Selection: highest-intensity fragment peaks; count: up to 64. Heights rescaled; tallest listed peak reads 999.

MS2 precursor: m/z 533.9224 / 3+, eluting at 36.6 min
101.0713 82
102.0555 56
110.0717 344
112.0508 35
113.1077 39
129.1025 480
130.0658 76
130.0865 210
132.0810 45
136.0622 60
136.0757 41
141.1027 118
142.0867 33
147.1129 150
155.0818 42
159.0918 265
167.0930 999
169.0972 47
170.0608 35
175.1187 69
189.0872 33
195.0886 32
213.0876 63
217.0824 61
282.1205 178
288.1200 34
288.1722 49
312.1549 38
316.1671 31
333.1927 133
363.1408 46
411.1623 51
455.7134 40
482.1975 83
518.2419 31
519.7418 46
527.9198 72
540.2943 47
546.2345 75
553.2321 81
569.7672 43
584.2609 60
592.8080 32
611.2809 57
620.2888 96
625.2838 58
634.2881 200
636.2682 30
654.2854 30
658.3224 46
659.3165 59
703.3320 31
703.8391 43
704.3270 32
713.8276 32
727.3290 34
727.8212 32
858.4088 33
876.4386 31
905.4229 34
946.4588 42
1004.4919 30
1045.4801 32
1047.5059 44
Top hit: H(+57.02)SEAATAQREEWK, 55% or (+57.02)-HSEAATAQREEWK, 35%
The doubt is over which residue is modified.
Protein: Heterogeneous nuclear ribonucleoprotein D0 (HNRNPD, Q14103)
Residues: 86-98
Species: Homo sapiens
Neutral mass: 1598.745 Da
Interpreted peaks, taking the likeliest candidate:
immonium Q 101.0713
immonium E 102.0555
immonium H 110.0717
y1-H2O 129.1025
y1-NH3 130.0865
y1 147.1129
immonium W 159.0918
a1 167.0930
internal SE-CO 189.0872
internal SE 217.0824
b2 282.1205
internal SEA 288.1200
y2-NH3 316.1671
y2 333.1927
b3 411.1623
b4 482.1975
prec-H2O³⁺ 527.9198
b5 553.2321
b10²⁺ 569.7672
b11-H2O²⁺ 625.2838
b11²⁺ 634.2881
b6-H2O 636.2682
b6 654.2854
y12²⁺ 703.3320
y12²⁺ isotope 703.8391
b12²⁺ 727.3290
y6-NH3 858.4088
y8 1047.5059

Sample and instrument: Species listed for the study: Escherichia coli and Homo sapiens. The study presents Orthogonal Organic Phase Separation (OOPS), a method that enriches RNA-binding proteins from the interface of an acid guanidinium-phenol-chloroform extraction, for proteomics. It is applied to human cell lines and E. coli, including UV-crosslinked versus non-crosslinked samples and a cell-cycle arrest model. Sample conditions: strain: HEK-293; material: cells; method: Q Exactive, data-dependent HCD, unlabeled. Peptides were produced with trypsin as the protease. The experiment used HCD for fragmentation.